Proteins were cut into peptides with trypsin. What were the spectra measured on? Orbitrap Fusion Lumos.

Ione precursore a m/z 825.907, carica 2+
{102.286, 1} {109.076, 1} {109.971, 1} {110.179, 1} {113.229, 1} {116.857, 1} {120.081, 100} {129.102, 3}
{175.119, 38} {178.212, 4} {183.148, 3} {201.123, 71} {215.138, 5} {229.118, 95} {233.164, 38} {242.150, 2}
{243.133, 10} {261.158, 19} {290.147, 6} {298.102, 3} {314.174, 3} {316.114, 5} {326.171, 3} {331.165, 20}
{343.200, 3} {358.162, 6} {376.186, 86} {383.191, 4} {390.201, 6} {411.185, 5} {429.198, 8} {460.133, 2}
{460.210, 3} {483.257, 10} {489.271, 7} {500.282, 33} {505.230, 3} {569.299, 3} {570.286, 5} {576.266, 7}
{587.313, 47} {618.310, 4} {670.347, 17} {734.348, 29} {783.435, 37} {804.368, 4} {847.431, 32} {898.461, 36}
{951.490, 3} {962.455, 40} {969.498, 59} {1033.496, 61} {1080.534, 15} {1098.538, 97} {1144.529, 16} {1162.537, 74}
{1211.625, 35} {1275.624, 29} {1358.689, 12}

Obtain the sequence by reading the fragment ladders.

Charge 2+ and m/z 825.907 put the neutral mass of the precursor at 1649.799 Da.

Stepping through the y ions from the C-terminus, beginning from water plus a proton (19.018):
y1 175.119: +156.101 = R
y2 290.147: +115.028 = D
y4 500.282: +210.135 = a gap (could be L/I + P, in either order)
y5 587.313: +87.031 = S
y6 734.348: +147.035 = M(+15.99)
y7 847.431: +113.083 = L/I
y8 962.455: +115.024 = D
y9 1033.496: +71.041 = A
y10 1162.537: +129.041 = E
y11 1275.624: +113.087 = L/I
How far from the last y ion to MH+? 375.18 = an unread stretch

b ions, from the N-terminus, starting at a proton (1.007):
b2 229.118: +228.111 = a gap (could be D + L/I, or E + V, or M + P, in either order)
b3 376.186: +147.068 = F
b4 489.271: +113.085 = L/I
b5 618.310: +129.039 = E
b7 804.368: +186.058 = a gap (could be A + D, or E + G, in either order)

Putting the steps together: (228.111 Da)FLEADLM[Oxidation]S(210.135 Da)DR. This is not a full sequence. L stands for leucine or isoleucine, which have the same mass.

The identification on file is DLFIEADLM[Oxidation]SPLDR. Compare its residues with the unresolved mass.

Gap 228.111 -> DL (228.111)
Gap 210.135 -> PL (210.137)
Whole peptide: calculated 1649.797 Da, measured 1649.799.

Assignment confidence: 0.99
Fragment annotation: 175.119 [y1], 290.147 [y2], 500.282 [y4], 587.313 [y5], 734.348 [y6], 847.431 [y7], 962.455 [y8], 1033.496 [y9], 1162.537 [y10], 1275.624 [y11], 229.118 [b2], 376.186 [b3], 489.271 [b4], 618.310 [b5], 804.368 [b7], 483.257 [y4-NH3], 569.299 [y5-H2O], 570.286 [y5-NH3], 670.347 [y6-CH4SO], 783.435 [y7-CH4SO], 898.461 [y8-CH4SO], 969.498 [y9-CH4SO], 1098.538 [y10-CH4SO], 1144.529 [y10-H2O], 1211.625 [y11-CH4SO], 1358.689 [y12-CH4SO], 201.123 [a2], 215.138 [internal IE-CO], 233.164 [internal LF-CO], 243.133 [internal IE], 261.158 [internal LF], 298.102 [internal EAD-H2O], 316.114 [internal EAD], 326.171 [internal PLD], 390.201 [internal FIE], 429.198 [internal IEAD], 120.081 [immonium F]